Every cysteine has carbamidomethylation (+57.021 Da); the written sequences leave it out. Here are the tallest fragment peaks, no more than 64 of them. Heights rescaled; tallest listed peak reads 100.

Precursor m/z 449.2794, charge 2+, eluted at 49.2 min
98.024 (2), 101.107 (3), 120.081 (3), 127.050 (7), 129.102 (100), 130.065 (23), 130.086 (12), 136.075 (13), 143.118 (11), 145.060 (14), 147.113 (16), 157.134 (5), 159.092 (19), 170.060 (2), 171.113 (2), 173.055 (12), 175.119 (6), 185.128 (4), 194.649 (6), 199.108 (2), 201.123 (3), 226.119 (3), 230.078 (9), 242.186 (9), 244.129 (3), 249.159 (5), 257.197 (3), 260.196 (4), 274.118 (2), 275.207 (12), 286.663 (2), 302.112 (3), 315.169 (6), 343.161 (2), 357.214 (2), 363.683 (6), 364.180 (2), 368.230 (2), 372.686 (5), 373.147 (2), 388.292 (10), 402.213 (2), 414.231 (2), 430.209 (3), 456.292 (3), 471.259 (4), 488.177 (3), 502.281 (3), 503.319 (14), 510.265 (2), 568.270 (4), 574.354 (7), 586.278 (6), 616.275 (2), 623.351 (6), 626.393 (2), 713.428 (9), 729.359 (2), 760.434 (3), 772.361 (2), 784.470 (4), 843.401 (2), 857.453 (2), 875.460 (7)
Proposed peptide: LASGIAPIR
Confidence: fairly confident, 90%
Formula: C40H72N12O11; Precursor error: -0.1 ppm; Matched intensity: 8%; Backbone bonds with an ion: 5 of 8; Protein match: Hydroxydechloroatrazine ethylaminohydrolase, AtzB (Hydroxyatrazine hydrolase) (atzB, Q1LP54); Residues: 309-317; Precursor neutral mass: 896.544 Da
Fragment assignments: 175.12 y1, 456.29 y4, 626.39 y6, 713.43 y7, 357.21 y7^2+, 784.47 y8, 185.13 b2, 368.23 y3-17, 157.13 a2

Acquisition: organism=Cupriavidus metallidurans CH34. Sample details: medium: Tris-buffered mineral salt medium with sodium gluconate. Cleaved with trypsin. For these measurements the instrument was Orbitrap Exploris 480 and fragmentation was done by HCD.